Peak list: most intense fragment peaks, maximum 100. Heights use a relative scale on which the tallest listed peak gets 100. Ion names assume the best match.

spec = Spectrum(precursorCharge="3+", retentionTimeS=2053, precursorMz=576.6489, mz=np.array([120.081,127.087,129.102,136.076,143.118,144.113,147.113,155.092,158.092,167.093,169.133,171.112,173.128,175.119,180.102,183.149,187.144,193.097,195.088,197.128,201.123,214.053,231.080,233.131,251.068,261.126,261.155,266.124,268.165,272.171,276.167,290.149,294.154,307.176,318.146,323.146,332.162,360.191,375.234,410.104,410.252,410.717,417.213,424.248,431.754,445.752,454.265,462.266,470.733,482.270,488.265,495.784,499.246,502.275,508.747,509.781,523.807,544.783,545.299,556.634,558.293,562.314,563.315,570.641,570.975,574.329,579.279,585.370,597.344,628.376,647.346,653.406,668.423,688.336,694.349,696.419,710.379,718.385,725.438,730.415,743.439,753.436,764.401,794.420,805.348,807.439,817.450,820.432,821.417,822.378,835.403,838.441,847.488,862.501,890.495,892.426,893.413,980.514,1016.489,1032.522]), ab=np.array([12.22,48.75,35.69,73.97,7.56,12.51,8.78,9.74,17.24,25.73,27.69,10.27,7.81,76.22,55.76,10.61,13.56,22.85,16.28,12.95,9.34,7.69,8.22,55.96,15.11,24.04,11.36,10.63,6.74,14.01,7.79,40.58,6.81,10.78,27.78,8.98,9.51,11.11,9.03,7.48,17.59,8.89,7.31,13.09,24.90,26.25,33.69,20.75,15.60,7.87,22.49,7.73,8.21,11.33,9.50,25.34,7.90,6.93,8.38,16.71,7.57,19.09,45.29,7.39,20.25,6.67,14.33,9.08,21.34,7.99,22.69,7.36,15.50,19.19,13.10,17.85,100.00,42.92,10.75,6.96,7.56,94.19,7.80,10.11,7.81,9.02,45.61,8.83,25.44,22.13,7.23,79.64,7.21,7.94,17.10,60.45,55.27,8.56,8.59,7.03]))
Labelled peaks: y1+ at 175.12; y3+ at 375.23; y4+ at 462.27; y5+ at 563.32; y6+ at 710.38; y7+ at 838.44; y9+ at 1032.52; b5+ at 597.34; b6+ at 696.42; b7+ at 753.44; b8+ at 890.50; b8++ at 445.75; b9++ at 509.78; y1-NH3+ at 158.09; y5-H2O+ at 545.30; y7-H2O+ at 820.43; y7-NH3+ at 821.42; y7-H2O++ at 410.72; a1+ at 144.11; a6+ at 668.42; a7+ at 725.44; a8+ at 862.50; prec-H2O+++ at 570.64; prec-NH3+++ at 570.98; VGH internal at 294.15; GHQ internal at 323.15; imm(F) at 120.08
Possible sequences:
1. K[Carbamyl]RAPTVGHQFTSSLR, probability 85%
2. another sequence or form, probability 15%
Modified residues: carbamylation on K1
Monoisotopic mass: 1726.9227 Da
Backbone bonds with an ion: 9 of 14
Residues whose order the peaks leave open: K1-T5, S13-L14

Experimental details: Proteins were subjected to digestion with trypsin.